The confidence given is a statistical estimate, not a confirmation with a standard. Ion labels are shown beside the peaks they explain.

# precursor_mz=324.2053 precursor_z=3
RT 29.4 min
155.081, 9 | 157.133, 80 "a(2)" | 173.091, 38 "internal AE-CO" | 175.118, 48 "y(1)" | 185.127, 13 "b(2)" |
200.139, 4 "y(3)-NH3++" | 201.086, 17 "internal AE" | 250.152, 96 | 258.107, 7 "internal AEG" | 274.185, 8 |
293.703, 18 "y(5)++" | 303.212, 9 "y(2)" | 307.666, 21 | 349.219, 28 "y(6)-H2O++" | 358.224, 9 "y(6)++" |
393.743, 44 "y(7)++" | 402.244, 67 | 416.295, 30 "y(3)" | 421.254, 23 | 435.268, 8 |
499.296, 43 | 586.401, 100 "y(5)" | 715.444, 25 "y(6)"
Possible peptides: {"ALAEGLLKR": "near certain"}
Modified residues: none; Molecular formula: C43H79N13O12; Calculated monoisotopic mass: 969.5971 Da; Matched intensity: 63%; Bond coverage: 6 of 8; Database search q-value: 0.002; Precursor neutral mass: 969.594 Da

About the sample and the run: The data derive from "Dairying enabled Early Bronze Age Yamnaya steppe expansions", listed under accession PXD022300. Experimental condition: organism: Homo sapiens; material: dental calculus (ancient). Peptides were produced with trypsin as the protease. Data acquired on Q Exactive HF.